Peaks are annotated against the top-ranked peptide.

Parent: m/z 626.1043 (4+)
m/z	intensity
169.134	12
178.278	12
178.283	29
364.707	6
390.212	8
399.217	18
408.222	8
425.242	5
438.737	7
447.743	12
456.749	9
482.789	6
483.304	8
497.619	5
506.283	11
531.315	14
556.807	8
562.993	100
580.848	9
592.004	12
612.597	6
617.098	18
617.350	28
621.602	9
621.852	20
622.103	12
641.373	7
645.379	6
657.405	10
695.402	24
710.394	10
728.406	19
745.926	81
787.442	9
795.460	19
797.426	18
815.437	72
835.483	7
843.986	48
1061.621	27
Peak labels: 657.41 = y7, 482.79 = y10(2+), 1061.62 = y11, 531.32 = y11(2+), 580.85 = y12(2+), 695.40 = y14(2+), 745.93 = y15(2+), 497.62 = y15(3+), 795.46 = y16(2+), 843.99 = y17(2+), 562.99 = y17(3+), 592.00 = y18(3+), 483.30 = b4, 641.37 = b6, 728.41 = b7, 364.71 = b7(2+), 815.44 = b8, 408.22 = b8(2+), 456.75 = b9(2+), 506.28 = b10(2+), 556.81 = b11(2+), 710.39 = b7-18, 797.43 = b8-18, 399.22 = b8-18(2+), 447.74 = b9-18(2+), 787.44 = a8, 621.60 = precursor-18(4+), 621.85 = precursor-17(4+), 622.10 = precursor-17(4+) M+1
Shortlist: {"NRIVTGSSPVTTQVPHAVGIALAGR": "90%"}
PTMs: none; Calculated mass: 2500.3874 Da; Mass error: +0.3 ppm; Share of listed intensity explained: 81%; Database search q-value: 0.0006; Organism: Bacillus subtilis; Order taken from the database: N1-V4, T5-G6, T12-Q13, H16-V18, G19-R25

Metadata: The sample material stems from Bacillus subtilis subsp. subtilis str. 168. Experimental condition: strain: 168; material: cells, soluble proteome; treatment: in-cell crosslinking with DSSO; extract: crosslinked peptides enriched by cation exchange and size exclusion chromatography. Protein cleavage by trypsin. Data acquired on Orbitrap Fusion Lumos.